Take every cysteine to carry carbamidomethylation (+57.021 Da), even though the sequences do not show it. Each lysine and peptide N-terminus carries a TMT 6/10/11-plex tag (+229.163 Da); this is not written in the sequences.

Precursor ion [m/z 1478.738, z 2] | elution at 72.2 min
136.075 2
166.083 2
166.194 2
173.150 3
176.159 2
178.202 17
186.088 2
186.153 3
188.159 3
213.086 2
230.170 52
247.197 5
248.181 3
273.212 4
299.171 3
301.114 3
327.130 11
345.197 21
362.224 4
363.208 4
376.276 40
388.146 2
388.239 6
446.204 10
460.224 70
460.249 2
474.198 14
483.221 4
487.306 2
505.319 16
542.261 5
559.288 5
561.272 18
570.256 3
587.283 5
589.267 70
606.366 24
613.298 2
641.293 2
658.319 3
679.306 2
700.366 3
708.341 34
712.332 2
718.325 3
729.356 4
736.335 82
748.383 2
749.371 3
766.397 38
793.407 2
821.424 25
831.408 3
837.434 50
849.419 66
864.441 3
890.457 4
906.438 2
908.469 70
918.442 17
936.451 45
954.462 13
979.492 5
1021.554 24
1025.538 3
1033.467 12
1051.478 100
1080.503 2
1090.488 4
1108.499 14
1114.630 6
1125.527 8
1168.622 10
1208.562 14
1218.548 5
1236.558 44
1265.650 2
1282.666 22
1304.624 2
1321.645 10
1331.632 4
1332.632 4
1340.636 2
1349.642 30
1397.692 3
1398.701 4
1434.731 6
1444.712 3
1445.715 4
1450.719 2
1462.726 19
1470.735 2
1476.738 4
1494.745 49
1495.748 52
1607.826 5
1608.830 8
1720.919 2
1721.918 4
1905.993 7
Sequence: DDEFLSN(+0.98)GQLLPDNFIAACTEK
Posterior probability: 0.99
Modified residues: deamidation on N7; Explained intensity: 89%; Cleavages seen: 21 of 21; Source protein: S-formylglutathione hydrolase (Esd, Q9R0P3); Protein's organism: Mus musculus; Precursor neutral mass: 2955.461 Da; Order not fixed by the main ion series: none
Assignments: 186.088 [int GQ], 213.086 [int PD], 230.170 [cleaved tag], 299.171 [int GQL], 301.114 [int N(+0.98)GQ], 327.130 [int PDN], 345.197 [b1], 376.276 [y1], 388.146 [int SN(+0.98)GQ], 460.224 [b2], 474.198 [int PDNF], 487.306 [y2-H2O], 505.319 [y2], 561.272 [a3], 587.283 [int PDNFI], 589.267 [b3], 606.366 [y3], 658.319 [int PDNFIA], 708.341 [a4], 718.325 [b4-H2O], 736.335 [b4], 748.383 [y4-H2O], 749.371 [y4-NH3], 766.397 [y4], 821.424 [a5], 831.408 [b5-H2O], 837.434 [y5], 849.419 [b5], 890.457 [y6-H2O], 908.469 [y6], 918.442 [b6-H2O], 936.451 [b6], 1021.554 [y7], 1033.467 [b7-H2O], 1051.478 [b7], 1080.503 [a8], 1090.488 [b8-H2O], 1108.499 [b8], 1168.622 [y8], 1208.562 [a9], 1218.548 [b9-H2O], 1236.558 [b9], 1265.650 [y9-NH3], 1282.666 [y9], 1321.645 [a10], 1331.632 [b10-H2O], 1332.632 [b10-H2O M+1], 1349.642 [b10], 1397.692 [y10], 1398.701 [y10 M+1], 1434.731 [a11], 1444.712 [b11-H2O], 1445.715 [b11-H2O M+1], 1462.726 [b11], 1476.738 [y11-H2O], 1494.745 [y11], 1495.748 [y11 M+1], 1607.826 [y12], 1608.830 [y12 M+1], 1720.919 [y13], 1721.918 [y13 M+1], 1905.993 [y15]

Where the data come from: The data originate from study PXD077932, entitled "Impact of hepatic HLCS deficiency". The sample is from Mus musculus. Study of how liver-specific loss of the biotin ligase Hlcs, which removes all biotin-dependent carboxylation, changes the liver proteome. Livers of 24 h fasted Hlcs floxed mice injected with eGFP (control) or iCre virus were pooled in one TMT 10-plex set and fractionated into 24 fractions. Experimental condition: run type: fraction series; material: liver; genotype: Hlcs floxed; time: 24 h fasted; tmt mix: eGFP-injected control and iCre-injected Hlcs liver knockout; fraction: 15. Digestion protease: trypsin. Instrument: Orbitrap Fusion Lumos; fragmentation: HCD.